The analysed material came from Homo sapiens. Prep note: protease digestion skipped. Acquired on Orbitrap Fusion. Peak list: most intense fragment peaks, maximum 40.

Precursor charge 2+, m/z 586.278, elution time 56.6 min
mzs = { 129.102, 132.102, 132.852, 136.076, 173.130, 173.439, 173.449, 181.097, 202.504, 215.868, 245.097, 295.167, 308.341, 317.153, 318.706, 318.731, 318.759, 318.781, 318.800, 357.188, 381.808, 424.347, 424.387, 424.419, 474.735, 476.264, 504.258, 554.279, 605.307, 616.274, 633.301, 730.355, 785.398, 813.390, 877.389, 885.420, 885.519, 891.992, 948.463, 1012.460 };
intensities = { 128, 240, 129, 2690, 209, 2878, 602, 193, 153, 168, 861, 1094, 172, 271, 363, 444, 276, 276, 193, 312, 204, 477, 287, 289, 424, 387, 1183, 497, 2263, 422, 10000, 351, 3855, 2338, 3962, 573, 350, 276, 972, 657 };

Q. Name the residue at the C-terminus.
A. It is leucine or isoleucine (L/I).

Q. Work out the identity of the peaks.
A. b5 (633.301), b7 (877.389), immonium Y (136.076), b7-64 (813.390), a5 (605.307), b4 (504.258), y2 (295.167), int(PM(+15.99)) (245.097), precursor-64^2 (554.279), b5-17 (616.274), a4 (476.264), b6 (730.355), b3 (357.188), b5^2 (317.153), y1 (132.102)

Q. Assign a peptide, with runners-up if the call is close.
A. REAFEPM(+15.99)YI
Probability correct: 99%

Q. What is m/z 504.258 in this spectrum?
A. That's b4 at m/z 504.258, in other words the first 4 residues (REAF), charge 1+.

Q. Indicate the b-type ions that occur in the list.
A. b3, b4, b5, b6 and b7.